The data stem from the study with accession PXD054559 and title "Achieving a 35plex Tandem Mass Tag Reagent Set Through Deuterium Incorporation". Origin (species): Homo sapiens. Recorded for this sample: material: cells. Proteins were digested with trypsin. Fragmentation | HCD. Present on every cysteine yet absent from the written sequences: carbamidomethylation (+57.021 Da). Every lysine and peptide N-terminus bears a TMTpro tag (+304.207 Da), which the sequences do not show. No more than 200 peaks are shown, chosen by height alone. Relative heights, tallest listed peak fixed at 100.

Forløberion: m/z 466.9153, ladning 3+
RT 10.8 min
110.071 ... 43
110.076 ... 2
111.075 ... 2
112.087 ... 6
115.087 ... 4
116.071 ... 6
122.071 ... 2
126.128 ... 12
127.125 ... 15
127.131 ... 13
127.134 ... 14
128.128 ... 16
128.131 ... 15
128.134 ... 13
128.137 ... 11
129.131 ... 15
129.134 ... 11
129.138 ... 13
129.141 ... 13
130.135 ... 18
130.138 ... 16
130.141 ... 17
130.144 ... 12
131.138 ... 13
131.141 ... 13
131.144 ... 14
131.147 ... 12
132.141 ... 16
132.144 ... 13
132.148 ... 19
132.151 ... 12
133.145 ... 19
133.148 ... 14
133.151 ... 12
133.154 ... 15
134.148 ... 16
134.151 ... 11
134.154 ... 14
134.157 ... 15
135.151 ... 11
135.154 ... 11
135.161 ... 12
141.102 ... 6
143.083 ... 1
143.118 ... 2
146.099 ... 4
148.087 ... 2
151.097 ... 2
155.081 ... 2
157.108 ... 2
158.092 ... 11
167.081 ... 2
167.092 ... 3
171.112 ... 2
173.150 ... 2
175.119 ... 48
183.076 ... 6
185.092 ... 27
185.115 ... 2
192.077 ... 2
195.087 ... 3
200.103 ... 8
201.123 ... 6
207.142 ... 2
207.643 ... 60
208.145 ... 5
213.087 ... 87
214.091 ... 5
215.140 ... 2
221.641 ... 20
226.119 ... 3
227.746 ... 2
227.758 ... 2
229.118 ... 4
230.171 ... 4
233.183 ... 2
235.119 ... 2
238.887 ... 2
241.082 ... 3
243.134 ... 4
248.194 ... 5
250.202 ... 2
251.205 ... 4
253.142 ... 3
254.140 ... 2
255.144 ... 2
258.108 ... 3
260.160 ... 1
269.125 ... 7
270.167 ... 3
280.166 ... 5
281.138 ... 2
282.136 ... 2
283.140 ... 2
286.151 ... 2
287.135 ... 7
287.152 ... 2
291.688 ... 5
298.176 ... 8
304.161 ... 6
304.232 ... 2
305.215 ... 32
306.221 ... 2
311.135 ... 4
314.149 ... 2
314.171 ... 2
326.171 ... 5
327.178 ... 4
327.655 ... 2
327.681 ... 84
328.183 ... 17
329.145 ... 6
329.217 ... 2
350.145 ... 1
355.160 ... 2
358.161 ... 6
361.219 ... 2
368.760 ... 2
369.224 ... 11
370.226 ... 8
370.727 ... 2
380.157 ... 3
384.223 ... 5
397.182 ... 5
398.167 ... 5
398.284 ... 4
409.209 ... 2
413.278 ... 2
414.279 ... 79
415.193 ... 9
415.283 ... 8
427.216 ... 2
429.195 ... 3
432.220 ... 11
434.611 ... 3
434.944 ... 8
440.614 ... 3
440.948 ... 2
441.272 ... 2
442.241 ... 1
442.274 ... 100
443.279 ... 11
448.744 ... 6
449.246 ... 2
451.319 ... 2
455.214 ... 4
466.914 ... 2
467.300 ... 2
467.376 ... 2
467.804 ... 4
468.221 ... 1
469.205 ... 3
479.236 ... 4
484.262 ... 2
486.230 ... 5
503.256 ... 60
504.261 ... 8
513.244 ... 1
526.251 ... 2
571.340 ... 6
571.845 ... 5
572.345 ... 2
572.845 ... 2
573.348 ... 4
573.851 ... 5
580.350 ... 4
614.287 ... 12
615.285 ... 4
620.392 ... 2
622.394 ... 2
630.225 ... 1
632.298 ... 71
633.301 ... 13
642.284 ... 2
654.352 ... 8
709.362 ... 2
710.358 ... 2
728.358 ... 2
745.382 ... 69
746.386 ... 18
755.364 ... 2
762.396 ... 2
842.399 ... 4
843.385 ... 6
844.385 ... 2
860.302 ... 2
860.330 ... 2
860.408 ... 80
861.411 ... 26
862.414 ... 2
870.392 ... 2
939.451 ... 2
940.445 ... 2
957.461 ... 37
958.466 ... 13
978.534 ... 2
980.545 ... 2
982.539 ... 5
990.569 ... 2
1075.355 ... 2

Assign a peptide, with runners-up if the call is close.
1) HPDIEAQER (99%)

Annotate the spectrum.
110.071 Imm-H; 111.075 Imm-H 13C; 112.087 Imm-R-NH3; 126.128 tag reporter; 127.125 tag reporter; 127.131 tag reporter; 127.134 tag reporter; 128.128 tag reporter; 128.131 tag reporter; 128.134 tag reporter; 128.137 tag reporter; 129.131 tag reporter; 129.134 tag reporter; 129.138 tag reporter; 129.141 tag reporter; 130.135 tag reporter; 130.138 tag reporter; 130.141 tag reporter; 130.144 tag reporter; 131.138 tag reporter; 131.141 tag reporter; 131.144 tag reporter; 131.147 tag reporter; 132.141 tag reporter; 132.144 tag reporter; 132.148 tag reporter; 132.151 tag reporter; 133.145 tag reporter; 133.148 tag reporter; 133.151 tag reporter; 133.154 tag reporter; 134.148 tag reporter; 134.151 tag reporter; 134.154 tag reporter; 134.157 tag reporter; 135.151 tag reporter; 135.154 tag reporter; 135.161 tag reporter; 157.108 y1-H2O; 158.092 y1-NH3; 175.119 y1; 185.092 int PD-CO; 200.103 int AQ; 201.123 int DI-CO; 213.087 int PD; 214.091 int PD 13C; 215.140 int IE-CO; 221.641 b1(2+); 229.118 int DI; 243.134 int IE; 258.108 int QE; 270.167 b2(2+); 286.151 y2-H2O; 287.135 y2-NH3; 304.161 y2; 305.215 whole tag; 306.221 whole tag 13C; 311.135 int EAQ-H2O; 314.171 int IEA; 326.171 int PDI; 327.681 b3(2+); 328.183 b3(2+) 13C; 329.145 int EAQ; 358.161 int DIE; 384.223 b4(2+); 414.279 a1; 415.193 y3-NH3; 415.283 a1 13C; 429.195 int DIEA; 432.220 y3; 442.274 b1; 443.279 b1 13C; 448.744 b5(2+); 449.246 b5(2+) 13C; 455.214 int PDIE; 466.914 p(3+); 479.236 y8(2+); 484.262 b6(2+); 486.230 y4-NH3; 503.256 y4; 504.261 y4 13C; 526.251 int PDIEA; 614.287 y5-H2O; 615.285 y5-H2O 13C; 632.298 y5; 633.301 y5 13C; 654.352 b3; 728.358 y6-NH3; 745.382 y6; 746.386 y6 13C; 842.399 y7-H2O; 843.385 y7-NH3; 844.385 y7-NH3 13C; 860.408 y7; 861.411 y7 13C; 862.414 y7 13C2; 939.451 y8-H2O; 957.461 y8; 958.466 y8 13C